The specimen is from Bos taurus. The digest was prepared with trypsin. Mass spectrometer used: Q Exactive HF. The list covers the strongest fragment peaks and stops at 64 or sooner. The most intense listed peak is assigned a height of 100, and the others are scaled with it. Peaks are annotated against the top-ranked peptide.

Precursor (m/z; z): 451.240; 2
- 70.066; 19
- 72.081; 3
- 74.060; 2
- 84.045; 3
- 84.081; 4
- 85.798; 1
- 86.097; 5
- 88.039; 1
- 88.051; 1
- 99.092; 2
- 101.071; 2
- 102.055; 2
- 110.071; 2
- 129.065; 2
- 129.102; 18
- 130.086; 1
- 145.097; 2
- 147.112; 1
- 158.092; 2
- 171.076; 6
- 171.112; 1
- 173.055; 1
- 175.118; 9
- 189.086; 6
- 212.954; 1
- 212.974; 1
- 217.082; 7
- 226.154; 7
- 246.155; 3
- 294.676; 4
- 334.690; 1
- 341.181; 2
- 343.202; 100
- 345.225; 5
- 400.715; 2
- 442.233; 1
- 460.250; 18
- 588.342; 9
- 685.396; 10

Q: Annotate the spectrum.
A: 175.118 y1 | 246.155 y2 | 345.225 y3 | 460.250 y4 | 588.342 y5 | 294.676 y5++ | 685.396 y6 | 343.202 y6++ | 400.715 y7++ | 217.082 b2 | 442.233 b4 | 158.092 y1-NH3 | 334.690 y6-NH3++ | 74.060 a1 | 189.086 a2 | 171.112 VA internal | 226.154 PK internal | 341.181 DPK internal | 70.066 imm(P) | 72.081 imm(V) | 84.081 imm(K-NH3) | 88.039 imm(D)

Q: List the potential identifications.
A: TDPKDVAR 99%

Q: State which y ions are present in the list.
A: y1, y2, y3, y4, y5, y6 and y7.